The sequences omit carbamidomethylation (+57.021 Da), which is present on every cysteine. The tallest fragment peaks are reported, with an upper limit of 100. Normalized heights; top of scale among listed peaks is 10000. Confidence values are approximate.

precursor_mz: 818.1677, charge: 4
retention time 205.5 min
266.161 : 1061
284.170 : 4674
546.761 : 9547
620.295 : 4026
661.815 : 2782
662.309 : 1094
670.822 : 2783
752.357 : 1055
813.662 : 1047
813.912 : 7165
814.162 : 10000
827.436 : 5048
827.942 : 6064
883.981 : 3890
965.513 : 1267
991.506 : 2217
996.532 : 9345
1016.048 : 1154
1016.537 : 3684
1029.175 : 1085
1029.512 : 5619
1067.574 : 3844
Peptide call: AINHERDQQFTYLGLQTLYDRYFIHK [0.90]
Calculated monoisotopic mass: 3268.6418 Da
Intensity explained: 72%
Cleavages seen: 7 of 25
Protein: Ribonucleoside-diphosphate reductase (nrdA, Q88NM8)
Neutral mass: 3268.642 Da
Residues the ladder does not order: A1-I2, N3-Q9, G14-I24, H25-K26
Fragment assignments:
- 266.161: y2-H2O+
- 284.170: y2+
- 546.761: b9++
- 620.295: b10++
- 661.815: b11-H2O++
- 662.309: b11-NH3++
- 670.822: b11++
- 752.357: b12++
- 813.662: precursor-H2O++++
- 813.912: precursor-NH3++++
- 814.162: precursor-NH3++++ isotope
- 827.436: y13++
- 827.942: y13++ isotope
- 883.981: y14++
- 965.513: y15++
- 1016.048: y16++
- 1029.175: y24+++

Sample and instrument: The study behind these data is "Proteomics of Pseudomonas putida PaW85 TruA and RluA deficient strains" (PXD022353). Organism(s): Pseudomonas putida KT2440. Experimental condition: strain: PaW85 (KT2440 isogenic); material: whole cells; genotype: wild type; medium: M9 glucose + casamino acids; time: mid-log phase. Proteins were digested with trypsin. The experiment used LTQ Orbitrap XL as its mass spectrometer.